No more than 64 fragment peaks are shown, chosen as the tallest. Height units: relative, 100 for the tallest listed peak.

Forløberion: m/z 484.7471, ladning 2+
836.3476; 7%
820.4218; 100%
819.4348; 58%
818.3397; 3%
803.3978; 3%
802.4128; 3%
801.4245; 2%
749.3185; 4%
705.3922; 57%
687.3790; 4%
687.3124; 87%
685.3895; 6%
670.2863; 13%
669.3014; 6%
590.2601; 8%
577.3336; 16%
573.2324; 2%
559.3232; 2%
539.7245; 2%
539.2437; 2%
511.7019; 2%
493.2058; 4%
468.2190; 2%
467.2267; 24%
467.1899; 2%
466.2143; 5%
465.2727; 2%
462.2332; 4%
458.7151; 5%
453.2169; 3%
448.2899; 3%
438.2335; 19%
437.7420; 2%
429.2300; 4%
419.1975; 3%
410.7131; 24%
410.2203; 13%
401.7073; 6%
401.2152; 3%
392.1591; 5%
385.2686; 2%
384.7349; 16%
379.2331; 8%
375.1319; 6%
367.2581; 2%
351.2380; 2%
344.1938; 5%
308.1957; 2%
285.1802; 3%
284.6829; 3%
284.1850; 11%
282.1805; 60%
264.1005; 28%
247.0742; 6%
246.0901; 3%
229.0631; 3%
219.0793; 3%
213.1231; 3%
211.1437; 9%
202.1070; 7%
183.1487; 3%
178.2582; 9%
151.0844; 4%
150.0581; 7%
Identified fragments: 150.0581 = y1 | 264.1005 = y2 | 392.1591 = y3 | 493.2058 = y4 | 590.2601 = y5 | 687.3124 = y6 | 211.1437 = b2 | 282.1805 = b3 | 379.2331 = b4 | 577.3336 = b6 | 705.3922 = b7 | 819.4348 = b8 | 246.0901 = y2-H2O | 247.0742 = y2-NH3 | 375.1319 = y3-NH3 | 573.2324 = y5-NH3 | 669.3014 = y6-H2O | 670.2863 = y6-NH3 | 559.3232 = b6-H2O | 687.3790 = b7-H2O | 801.4245 = b8-H2O | 802.4128 = b8-NH3 | 183.1487 = a2 | 351.2380 = a4
Shortlist:
- LPAPPTQNM (confident)
Modifications: none
Molecular formula: C42H69N11O13S
Precursor mass error: -0.1 ppm
Matched intensity: 55%
Cleavages seen: 7 of 8

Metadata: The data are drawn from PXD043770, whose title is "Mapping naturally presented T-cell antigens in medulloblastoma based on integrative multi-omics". The specimen is from Homo sapiens. Tissue lysed in CHAPS buffer; HLA-I (W6/32) and HLA-II (Tü39/L243) immunoaffinity purification, TFA elution, ultrafiltration; some ZipTip C18 desalted, others direct injection; label-free DDA on Orbitrap Fusion Lumos. Sample details: material: brain tumor tissue; clinical group: medulloblastoma; extract: HLA class I immunoprecipitation (W6/32). Sample preparation did not include digestion with a protease. Spectra were acquired by CID fragmentation; the instrument was Orbitrap Fusion Lumos.